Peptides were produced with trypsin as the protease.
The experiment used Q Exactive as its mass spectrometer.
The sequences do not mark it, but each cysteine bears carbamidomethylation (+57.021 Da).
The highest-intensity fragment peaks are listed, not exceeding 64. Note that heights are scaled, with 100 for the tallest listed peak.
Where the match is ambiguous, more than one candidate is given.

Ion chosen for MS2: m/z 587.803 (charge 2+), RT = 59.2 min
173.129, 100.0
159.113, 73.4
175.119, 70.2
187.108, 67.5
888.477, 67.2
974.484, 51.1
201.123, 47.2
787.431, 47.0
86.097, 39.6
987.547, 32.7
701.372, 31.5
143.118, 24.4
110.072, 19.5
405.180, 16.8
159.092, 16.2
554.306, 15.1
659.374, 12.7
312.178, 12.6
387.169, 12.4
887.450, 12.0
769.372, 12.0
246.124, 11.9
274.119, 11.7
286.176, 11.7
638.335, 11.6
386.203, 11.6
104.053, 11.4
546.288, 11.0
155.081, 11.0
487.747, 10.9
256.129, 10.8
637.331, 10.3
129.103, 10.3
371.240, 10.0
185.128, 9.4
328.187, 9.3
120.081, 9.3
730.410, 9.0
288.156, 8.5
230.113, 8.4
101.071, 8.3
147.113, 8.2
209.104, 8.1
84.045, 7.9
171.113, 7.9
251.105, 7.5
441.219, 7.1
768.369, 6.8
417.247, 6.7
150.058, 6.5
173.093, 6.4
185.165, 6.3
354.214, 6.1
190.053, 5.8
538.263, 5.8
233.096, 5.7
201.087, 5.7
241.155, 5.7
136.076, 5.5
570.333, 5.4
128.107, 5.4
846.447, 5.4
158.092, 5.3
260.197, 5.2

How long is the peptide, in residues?
It has 9 residues.

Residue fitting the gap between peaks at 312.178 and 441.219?
Observed 129.041, residue mass 129.043, matched to glutamate (E).

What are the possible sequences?
TVSWFIEHR (prob. 0.99)

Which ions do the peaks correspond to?
84.045 = imm. E-H2O | 86.097 = imm. L/I | 110.072 = imm. H | 120.081 = imm. F | 158.092 = y1-NH3 | 159.092 = imm. W | 159.113 = VS-CO internal | 173.129 = a2 | 175.119 = y1 | 187.108 = VS internal | 201.123 = b2 | 246.124 = SW-CO internal | 274.119 = SW internal | 288.156 = b3 | 312.178 = y2 | 441.219 = y3 | 487.747 = y7^2 | 554.306 = y4 | 701.372 = y5 | 887.450 = y6 | 974.484 = y7

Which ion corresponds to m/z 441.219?
The ion y3 gives the peak at m/z 441.219; it corresponds to the last 3 residues (EHR), charge 1+.

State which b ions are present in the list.
b2 and b3.